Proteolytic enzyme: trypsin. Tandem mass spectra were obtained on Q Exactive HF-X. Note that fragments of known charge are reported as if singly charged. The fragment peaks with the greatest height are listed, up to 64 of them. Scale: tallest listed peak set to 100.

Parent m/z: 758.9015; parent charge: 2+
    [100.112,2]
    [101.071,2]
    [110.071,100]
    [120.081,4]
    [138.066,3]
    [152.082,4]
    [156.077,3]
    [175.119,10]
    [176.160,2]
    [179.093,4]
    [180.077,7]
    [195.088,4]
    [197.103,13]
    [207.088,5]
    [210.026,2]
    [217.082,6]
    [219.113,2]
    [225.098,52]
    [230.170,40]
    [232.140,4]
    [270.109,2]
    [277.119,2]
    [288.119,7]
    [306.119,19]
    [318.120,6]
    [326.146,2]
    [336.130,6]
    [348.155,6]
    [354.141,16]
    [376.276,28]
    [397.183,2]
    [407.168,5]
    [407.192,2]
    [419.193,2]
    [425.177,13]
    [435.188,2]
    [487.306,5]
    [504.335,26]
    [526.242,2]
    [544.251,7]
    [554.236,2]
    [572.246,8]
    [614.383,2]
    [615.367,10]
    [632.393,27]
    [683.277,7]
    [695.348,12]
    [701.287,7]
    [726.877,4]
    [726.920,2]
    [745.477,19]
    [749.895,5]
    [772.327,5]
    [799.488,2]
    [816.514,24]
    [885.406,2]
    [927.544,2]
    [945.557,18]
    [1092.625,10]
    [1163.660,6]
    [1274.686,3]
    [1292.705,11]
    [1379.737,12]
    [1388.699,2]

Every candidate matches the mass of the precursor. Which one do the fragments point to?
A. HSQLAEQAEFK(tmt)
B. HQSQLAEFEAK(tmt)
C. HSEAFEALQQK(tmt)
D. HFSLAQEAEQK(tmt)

Answer: C

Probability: 99%
Assigned peaks:
376.276: y1
504.335: y2
632.393: y3
745.477: y4
816.514: y5
945.557: y6
1092.625: y7
1163.660: y8
1292.705: y9
1379.737: y10
225.098: b2
354.141: b3
425.177: b4
572.246: b5
701.287: b6
772.327: b7
885.406: b8
487.306: y2-NH3
614.383: y3-H2O
615.367: y3-NH3
799.488: y5-NH3
927.544: y6-H2O
1274.686: y9-H2O
207.088: b2-H2O
336.130: b3-H2O
407.168: b4-H2O
554.236: b5-H2O
683.277: b6-H2O
197.103: a2
326.146: a3
397.183: a4
544.251: a5
749.895: prec-H2O 2+
217.082: int. SE
219.113: int. AF
270.109: int. SEA-H2O
277.119: int. FE
288.119: int. SEA
348.155: int. EAF
419.193: int. AFEA
435.188: int. SEAF
101.071: immonium Q
110.071: immonium H
120.081: immonium F
230.170: tag ion